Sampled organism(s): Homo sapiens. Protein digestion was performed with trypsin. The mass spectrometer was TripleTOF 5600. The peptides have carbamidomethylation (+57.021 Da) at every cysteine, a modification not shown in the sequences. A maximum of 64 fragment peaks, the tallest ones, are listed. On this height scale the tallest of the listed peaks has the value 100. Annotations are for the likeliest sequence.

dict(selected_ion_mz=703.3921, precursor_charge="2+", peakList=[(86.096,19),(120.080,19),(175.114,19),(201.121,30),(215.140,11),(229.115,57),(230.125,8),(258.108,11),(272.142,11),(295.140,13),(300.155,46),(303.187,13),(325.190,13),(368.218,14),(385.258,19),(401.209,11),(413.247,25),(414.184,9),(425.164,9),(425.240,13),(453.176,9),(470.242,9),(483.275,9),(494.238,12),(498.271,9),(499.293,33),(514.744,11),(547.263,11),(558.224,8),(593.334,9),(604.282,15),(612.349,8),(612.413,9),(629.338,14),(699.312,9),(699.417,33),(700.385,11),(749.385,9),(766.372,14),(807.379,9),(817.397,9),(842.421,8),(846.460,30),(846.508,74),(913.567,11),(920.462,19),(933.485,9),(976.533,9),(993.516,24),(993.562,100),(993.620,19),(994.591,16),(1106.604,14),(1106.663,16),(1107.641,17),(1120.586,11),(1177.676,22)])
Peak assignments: 86.096 = imm. L/I | 120.080 = imm. F | 201.121 = a2 | 229.115 = b2 | 300.155 = b3 | 325.190 = internal-LNP | 385.258 = y3 | 413.247 = b4 | 499.293 = y4 | 699.417 = y6 | 976.533 = y8-NH3 | 993.562 = y8 | 1177.676 = y10
Peptide: DLALFFSLNPIR (prob. 99%)
Modified residues: none
Formula: C67H104N16O17
Theoretical neutral mass: 1404.7765 Da
Precursor error: -4.9 ppm
Share of listed intensity explained: 41%
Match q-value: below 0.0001
From protein: WASH complex subunit 4 (WASHC4, Q2M389)
Position in protein: 706-717
Taxon: Homo sapiens